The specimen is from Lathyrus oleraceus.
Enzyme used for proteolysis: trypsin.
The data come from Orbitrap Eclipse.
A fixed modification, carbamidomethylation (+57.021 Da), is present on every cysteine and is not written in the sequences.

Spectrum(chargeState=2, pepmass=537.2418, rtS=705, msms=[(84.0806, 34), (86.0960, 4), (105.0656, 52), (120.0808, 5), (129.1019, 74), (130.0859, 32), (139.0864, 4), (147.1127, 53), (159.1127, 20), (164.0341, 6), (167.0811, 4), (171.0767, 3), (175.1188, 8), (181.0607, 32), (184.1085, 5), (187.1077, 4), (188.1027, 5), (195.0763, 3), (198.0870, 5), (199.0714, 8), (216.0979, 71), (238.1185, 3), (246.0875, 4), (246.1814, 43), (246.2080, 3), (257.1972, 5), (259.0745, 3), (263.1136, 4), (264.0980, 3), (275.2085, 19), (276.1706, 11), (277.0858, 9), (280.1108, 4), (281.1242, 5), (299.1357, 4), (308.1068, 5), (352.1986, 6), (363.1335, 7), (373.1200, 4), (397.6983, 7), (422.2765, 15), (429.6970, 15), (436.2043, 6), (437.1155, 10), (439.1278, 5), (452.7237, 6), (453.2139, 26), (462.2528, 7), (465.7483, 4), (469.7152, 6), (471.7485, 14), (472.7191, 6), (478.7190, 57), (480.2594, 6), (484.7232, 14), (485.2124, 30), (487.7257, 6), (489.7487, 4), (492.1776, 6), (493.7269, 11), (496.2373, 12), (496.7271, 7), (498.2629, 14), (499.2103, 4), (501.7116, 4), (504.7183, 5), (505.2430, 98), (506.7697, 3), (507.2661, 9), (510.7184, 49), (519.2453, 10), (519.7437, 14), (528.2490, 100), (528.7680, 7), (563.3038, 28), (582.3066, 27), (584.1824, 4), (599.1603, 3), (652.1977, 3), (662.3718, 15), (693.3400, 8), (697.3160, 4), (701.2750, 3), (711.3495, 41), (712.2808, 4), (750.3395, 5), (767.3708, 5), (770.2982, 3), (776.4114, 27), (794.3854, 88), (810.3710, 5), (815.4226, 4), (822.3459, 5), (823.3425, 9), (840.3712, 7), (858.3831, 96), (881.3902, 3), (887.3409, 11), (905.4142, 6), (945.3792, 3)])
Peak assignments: 84.0806 [imm K-NH3]; 120.0808 [imm F]; 129.1019 [y1-H2O]; 130.0859 [y1-NH3]; 147.1127 [y1]; 188.1027 [a2]; 198.0870 [b2-H2O]; 199.0714 [b2-NH3]; 216.0979 [b2]; 257.1972 [y2-H2O]; 275.2085 [y2]; 299.1357 [b3-CH4SO]; 363.1335 [b3]; 397.6983 [y6-CH4SO^2]; 422.2765 [y3]; 429.6970 [y6^2]; 436.2043 [int(CFK)]; 437.1155 [int(M(+15.99)EC)]; 484.7232 [y7-H2O^2]; 485.2124 [y7-NH3^2]; 492.1776 [b4]; 493.7269 [y7^2]; 505.2430 [prec-CH4SO^2]; 582.3066 [y4]; 584.1824 [int(M(+15.99)ECF)]; 693.3400 [y5-H2O]; 711.3495 [y5]; 794.3854 [y6-CH4SO]; 840.3712 [y6-H2O]; 858.3831 [y6]
Peptide call: SQM(+15.99)ECFKK
Est. probability: 99%
Mass error: +0.8 ppm
Intensity explained: 51%
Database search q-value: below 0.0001
Protein: 1-acyl-sn-glycerol-3-phosphate acyltransferase (KIW84_010589, A0A9D4YMI0)
Position in protein: 211-218
Species: Pisum sativum
Residues whose order the peaks leave open: none